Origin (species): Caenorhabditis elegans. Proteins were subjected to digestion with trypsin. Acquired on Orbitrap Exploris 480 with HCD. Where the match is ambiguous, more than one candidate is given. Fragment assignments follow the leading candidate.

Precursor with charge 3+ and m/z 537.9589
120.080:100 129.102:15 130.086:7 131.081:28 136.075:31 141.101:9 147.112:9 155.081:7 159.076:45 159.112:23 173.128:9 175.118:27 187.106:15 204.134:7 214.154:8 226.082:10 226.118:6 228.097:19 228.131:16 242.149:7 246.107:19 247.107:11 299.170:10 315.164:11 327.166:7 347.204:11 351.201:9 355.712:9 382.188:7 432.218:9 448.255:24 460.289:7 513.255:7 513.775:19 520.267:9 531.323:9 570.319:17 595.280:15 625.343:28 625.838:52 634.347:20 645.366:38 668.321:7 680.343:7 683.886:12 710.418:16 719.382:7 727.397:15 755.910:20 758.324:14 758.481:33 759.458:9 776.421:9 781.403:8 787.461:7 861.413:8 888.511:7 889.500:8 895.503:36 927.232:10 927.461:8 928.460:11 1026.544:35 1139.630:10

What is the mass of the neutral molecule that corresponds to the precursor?
From (m/z − 1.00728) × 3 we get 1610.855 Da.

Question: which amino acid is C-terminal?
Arginine (R)

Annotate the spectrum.
175.118 is y1 +R, 347.204 is y3 +TA, 460.289 is y4 +L, 531.323 is y5 +A, 645.366 is y6 +N, 895.503 is y8 +HL, 448.255 is y8 2+, 1026.544 is y9 +M, 513.775 is y9 2+, 1139.630 is y10 +I, 570.319 is y10 2+, 634.347 is y11 2+ +Q, 683.886 is y12 2+ +V, 727.397 is y13 2+ +S, 755.910 is y14 2+ +G, 159.076 is b2 +TG, 246.107 is b3 +S, 719.382 is b14 2+, 625.343 is y11-H2O 2+, 625.838 is y11-NH3 2+, 228.097 is b3-H2O, 327.166 is b4-H2O, 131.081 is a2, 159.112 is internal SV-CO, 187.106 is internal SV, 214.154 is internal QI-CO, 228.131 is internal VQ, 242.149 is internal QI, 299.170 is internal LNA, 315.164 is internal SVQ, 382.188 is internal IMH

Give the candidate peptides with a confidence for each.
TGSVQIMHLNALTAR
Probability correct: 0.99
Competing matches: nothing close